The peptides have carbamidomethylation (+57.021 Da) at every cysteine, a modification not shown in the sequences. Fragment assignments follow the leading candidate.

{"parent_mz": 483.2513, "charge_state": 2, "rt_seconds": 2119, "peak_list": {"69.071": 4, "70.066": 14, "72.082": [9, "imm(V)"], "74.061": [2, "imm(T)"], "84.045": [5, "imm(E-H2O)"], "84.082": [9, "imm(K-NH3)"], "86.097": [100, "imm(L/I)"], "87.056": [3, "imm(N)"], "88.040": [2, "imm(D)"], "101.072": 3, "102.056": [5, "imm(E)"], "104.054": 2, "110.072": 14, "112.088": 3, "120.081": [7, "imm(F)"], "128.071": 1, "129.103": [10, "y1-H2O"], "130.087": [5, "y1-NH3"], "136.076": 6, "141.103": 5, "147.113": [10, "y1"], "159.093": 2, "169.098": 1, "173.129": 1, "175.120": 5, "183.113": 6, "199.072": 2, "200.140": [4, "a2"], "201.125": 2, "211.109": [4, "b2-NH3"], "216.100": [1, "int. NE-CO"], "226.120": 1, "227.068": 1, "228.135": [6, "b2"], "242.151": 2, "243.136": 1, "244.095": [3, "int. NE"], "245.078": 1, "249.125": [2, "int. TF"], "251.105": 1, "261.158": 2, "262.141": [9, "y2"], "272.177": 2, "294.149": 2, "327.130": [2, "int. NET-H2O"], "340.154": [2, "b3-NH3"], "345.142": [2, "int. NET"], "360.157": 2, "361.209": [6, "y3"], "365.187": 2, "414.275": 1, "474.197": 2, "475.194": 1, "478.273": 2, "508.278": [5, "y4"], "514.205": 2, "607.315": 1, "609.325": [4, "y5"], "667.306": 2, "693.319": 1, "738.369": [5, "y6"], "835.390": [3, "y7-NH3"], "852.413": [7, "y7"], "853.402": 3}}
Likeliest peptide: INETFVDK, very strong, 99%
Molecular formula: C43H68N10O15; Monoisotopic mass: 964.4866 Da; Mass error: +1.5 ppm; Bonds covered: 7 of 7; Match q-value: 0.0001; From protein: Peptidyl-prolyl cis-trans isomerase-like 4 (PPIL4, Q8WUA2); Position in protein: 139-146; Species: Homo sapiens

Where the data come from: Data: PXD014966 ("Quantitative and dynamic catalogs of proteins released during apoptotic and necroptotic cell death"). The sample material stems from Homo sapiens. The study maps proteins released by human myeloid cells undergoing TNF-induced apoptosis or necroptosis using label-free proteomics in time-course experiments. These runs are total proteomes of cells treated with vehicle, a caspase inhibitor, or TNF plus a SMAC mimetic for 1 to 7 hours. Experimental condition: time: 7 h; method: label-free. Protein cleavage by trypsin. Method used for fragmentation: HCD.